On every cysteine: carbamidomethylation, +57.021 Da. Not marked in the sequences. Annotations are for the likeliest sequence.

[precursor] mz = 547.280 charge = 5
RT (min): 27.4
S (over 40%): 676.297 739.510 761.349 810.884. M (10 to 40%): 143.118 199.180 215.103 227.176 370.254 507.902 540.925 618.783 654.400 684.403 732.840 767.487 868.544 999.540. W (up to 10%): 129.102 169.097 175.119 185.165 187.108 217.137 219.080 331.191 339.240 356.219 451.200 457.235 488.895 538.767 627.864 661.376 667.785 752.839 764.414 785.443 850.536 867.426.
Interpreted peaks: y1 175.119 | y6 661.376 | y6++ 331.191 | y8++ 457.235 | y9++ 538.767 | y10++ 618.783 | y11++ 676.297 | y11+++ 451.200 | y12++ 732.840 | y12+++ 488.895 | y13++ 761.349 | y13+++ 507.902 | y14++ 810.884 | y14+++ 540.925 | y15++ 867.426 | b2 215.103 | b9 999.540 | y11-NH3++ 667.785 | y13-NH3++ 752.839 | a2 187.108 | int PLK 339.240 | int PLKLAM 654.400
Proposed peptide: VDMPLKLAMIVGIDCYHDTTAGRR
ID confidence: 90%
Intensity explained: 63%; Bonds covered: 11 of 23; From protein: Piwi-like protein 1 (Piwil1, Q9JMB7); Neutral mass: 2731.364 Da

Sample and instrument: The sample analysed here came from Mus musculus. The study asks how the NMD endonuclease SMG6 acts in male germ cells and whether it links to the chromatoid body and the piRNA pathway. Testis lysates from adult mice were immunoprecipitated with anti-SMG6, anti-SMG7 or rabbit IgG control, and the bound proteins were identified by mass spectrometry. Sample conditions: material: chromatoid body from testis; genotype: control (Smg6 floxed, Ngn3-Cre negative); extract: DDX4 immunoprecipitation (chromatoid body isolation). Protease used: trypsin. Spectra were recorded on LTQ Orbitrap Elite using HCD fragmentation.